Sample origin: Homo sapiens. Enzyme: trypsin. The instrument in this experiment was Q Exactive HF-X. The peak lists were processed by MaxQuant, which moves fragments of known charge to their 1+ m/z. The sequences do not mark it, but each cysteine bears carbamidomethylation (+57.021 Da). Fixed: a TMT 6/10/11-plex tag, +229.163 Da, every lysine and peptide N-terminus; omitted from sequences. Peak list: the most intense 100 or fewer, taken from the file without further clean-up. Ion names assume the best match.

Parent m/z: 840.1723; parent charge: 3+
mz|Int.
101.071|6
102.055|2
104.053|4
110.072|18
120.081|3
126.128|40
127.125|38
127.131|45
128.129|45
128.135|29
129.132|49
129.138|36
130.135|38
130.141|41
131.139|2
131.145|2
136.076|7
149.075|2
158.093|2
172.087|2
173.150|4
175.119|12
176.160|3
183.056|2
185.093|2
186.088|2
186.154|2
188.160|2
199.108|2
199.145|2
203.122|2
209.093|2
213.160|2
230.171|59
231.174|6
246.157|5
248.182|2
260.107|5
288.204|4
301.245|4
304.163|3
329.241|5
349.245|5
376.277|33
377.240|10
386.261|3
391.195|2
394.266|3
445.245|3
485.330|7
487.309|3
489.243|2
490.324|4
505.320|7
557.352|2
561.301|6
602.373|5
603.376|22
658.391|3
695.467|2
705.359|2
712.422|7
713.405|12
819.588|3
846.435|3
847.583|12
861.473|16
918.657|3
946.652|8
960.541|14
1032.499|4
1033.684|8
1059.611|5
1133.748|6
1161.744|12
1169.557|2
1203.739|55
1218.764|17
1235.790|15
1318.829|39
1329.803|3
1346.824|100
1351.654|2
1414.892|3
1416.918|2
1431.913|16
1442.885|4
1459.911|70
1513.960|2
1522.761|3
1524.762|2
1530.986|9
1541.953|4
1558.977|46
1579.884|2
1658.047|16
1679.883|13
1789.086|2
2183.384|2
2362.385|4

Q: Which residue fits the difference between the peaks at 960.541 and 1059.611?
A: They sit 99.070 apart, and that matches valine (V) (residue mass 99.068).

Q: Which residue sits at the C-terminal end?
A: Residue: lysine (K).

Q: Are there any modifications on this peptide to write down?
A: Negative.

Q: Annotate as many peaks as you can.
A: y1 (376.277), y2 (505.320), y3 (602.373), y5 (861.473), y6 (960.541), y7 (1059.611), b1 (377.240), b2 (490.324), b3 (847.583), b4 (946.652), b5 (1033.684), b6 (1161.744), b7 (1218.764), b8 (1346.824), b9 (1459.911), b10 (1558.977), b11 (1658.047), b12 (1789.086), y2-H2O (487.309), y4-H2O (712.422), y4-NH3 (713.405), b8-NH3 (1329.803), b9-NH3 (1442.885), b10-NH3 (1541.953), a1 (349.245), a3 (819.588), a4 (918.657), a6 (1133.748), a8 (1318.829), a9 (1431.913), a10 (1530.986), int. QG-CO (158.093), int. QG (186.088), int. VV (199.145), int. LV (213.160), int. MQ (260.107), immonium Q (101.071), immonium E (102.055), immonium M (104.053), immonium F (120.081), cleaved tag (230.171), reporter (126.128), reporter (127.125), reporter (127.131), reporter (128.129), reporter (128.135), reporter (129.132), reporter (129.138), reporter (130.135), reporter (130.141), reporter (131.139), reporter (131.145), cleaved tag M+1 (231.174)

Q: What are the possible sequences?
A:
  FLKVSQGQLVVMQPEK (99%)

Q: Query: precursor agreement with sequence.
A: m/z (calc) = 840.1727; error = -0.4 ppm.

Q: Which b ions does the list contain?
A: b1, b2, b3, b4, b5, b6, b7, b8, b9, b10, b11 and b12.

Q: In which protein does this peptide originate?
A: Protein disulfide-isomerase A4 (PDIA4, P13667), residues 347 to 362.

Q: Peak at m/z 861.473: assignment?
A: The ion y5 gives the peak at m/z 861.473; it corresponds to the last 5 residues (MQPEK), charge 1+.